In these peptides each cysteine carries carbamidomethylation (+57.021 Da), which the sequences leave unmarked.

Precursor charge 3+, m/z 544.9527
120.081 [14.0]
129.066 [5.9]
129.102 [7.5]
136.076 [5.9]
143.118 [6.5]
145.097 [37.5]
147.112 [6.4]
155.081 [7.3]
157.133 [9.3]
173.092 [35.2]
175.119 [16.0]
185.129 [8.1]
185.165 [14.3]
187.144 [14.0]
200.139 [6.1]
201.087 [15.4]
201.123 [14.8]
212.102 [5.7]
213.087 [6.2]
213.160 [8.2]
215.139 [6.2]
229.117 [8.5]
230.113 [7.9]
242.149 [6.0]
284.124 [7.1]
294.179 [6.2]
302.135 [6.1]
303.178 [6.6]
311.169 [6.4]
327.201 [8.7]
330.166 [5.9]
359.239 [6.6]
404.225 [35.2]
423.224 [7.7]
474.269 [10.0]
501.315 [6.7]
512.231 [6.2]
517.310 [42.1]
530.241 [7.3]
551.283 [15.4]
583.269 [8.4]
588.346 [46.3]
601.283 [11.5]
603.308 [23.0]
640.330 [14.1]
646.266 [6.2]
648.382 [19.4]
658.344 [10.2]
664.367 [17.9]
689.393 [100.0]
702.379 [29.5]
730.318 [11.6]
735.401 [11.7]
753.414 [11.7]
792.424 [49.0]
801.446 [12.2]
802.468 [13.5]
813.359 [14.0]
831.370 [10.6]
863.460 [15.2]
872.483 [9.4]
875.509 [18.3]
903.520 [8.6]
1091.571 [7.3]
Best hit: TAEDLAETITALTQR 99%
Chemical formula: C68H117N19O27; Monoisotopic mass: 1631.8366 Da; Mass error: -0.2 ppm; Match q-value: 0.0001; Neutral mass: 1631.836 Da; Stretches of unproven order: T1-A2, D4-L5
Assignments: y6 689.393; y5 588.346; y4 517.310; a2 145.097; b2 173.092; y3 404.225; y1 175.119; internal-AE 201.087; internal-DL-CO 201.123; internal-TI-CO 187.144; b8-H2O 813.359; b7 730.318; b6 601.283; b8 831.370; internal-LA-CO 157.133; y8 903.520; internal-DL 229.117; b6-H2O 583.269; internal-LA 185.129; internal-TQ 230.113; b2-H2O 155.081; b5 530.241; b3-H2O 284.124; y2 303.178; internal-TI 215.139; b5-H2O 512.231; b3 302.135; internal-TQ-H2O 212.102

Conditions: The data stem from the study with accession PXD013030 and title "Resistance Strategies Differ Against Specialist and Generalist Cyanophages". Sample conditions: organism: Synechococcus; treatment: cyanophage infection. Protease for the digest: trypsin. MS/MS on Q Exactive, fragmentation by HCD.